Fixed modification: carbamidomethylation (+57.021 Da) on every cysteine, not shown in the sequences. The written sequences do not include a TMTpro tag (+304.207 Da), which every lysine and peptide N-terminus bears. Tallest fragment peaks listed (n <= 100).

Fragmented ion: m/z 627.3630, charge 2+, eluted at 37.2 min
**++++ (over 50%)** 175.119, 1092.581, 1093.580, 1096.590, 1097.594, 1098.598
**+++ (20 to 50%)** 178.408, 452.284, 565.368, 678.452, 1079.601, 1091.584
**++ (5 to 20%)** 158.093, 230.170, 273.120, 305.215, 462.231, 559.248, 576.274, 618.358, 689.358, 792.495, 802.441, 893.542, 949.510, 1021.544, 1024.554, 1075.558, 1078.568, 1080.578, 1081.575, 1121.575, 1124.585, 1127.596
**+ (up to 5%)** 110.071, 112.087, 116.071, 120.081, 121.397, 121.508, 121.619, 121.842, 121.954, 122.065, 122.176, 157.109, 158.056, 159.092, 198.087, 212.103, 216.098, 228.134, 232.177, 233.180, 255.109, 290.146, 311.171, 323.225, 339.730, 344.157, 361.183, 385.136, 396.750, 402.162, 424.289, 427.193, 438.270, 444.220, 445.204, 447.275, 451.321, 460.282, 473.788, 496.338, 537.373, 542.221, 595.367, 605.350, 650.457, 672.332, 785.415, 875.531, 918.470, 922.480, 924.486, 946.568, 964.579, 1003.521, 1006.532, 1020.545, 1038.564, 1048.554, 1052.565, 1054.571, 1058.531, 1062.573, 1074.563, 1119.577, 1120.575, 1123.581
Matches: {"FLINTADR": "99%"}
Molecular formula: C50[13C]7H93N13[15N]2O16
Bond coverage: 7 of 7
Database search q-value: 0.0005
Source protein: Retinoblastoma-binding protein 5 (RBBP5, Q15291)
Location: 213-220
Taxon: Homo sapiens
Cleavage: one end was not made by the enzyme
Order not fixed by the main ion series: none
Peaks accounted for: [(112.087, "imm(R-NH3)"), (120.081, "imm(F)"), (157.109, "y1-H2O"), (158.093, "y1-NH3"), (175.119, "y1"), (273.120, "y2-NH3"), (290.146, "y2"), (305.215, "cleaved tag"), (344.157, "y3-NH3"), (361.183, "y3"), (402.162, "NTAD internal"), (424.289, "a1"), (444.220, "y4-H2O"), (445.204, "y4-NH3"), (452.284, "b1"), (462.231, "y4"), (537.373, "a2"), (559.248, "y5-NH3"), (565.368, "b2"), (576.274, "y5"), (618.358, "p-H2O 2+"), (650.457, "a3"), (672.332, "y6-NH3"), (678.452, "b3"), (689.358, "y6"), (785.415, "y7-NH3"), (792.495, "b4"), (802.441, "y7"), (875.531, "b5-H2O"), (893.542, "b5"), (946.568, "b6-H2O"), (964.579, "b6"), (1062.573, "b7-NH3"), (1079.601, "b7")]

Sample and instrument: The origin of the sample is Homo sapiens. The sample: strain: HCT116; material: cell lysate; extract: soluble fraction after 48-58 °C heat gradient; multiplexed treatments: water control, O-acetyl-ADP-ribose, ADP-ribose, nicotinamide, NAD, AMP (1 mM each). Proteolysis: trypsin. Setup: Orbitrap Fusion Lumos, HCD.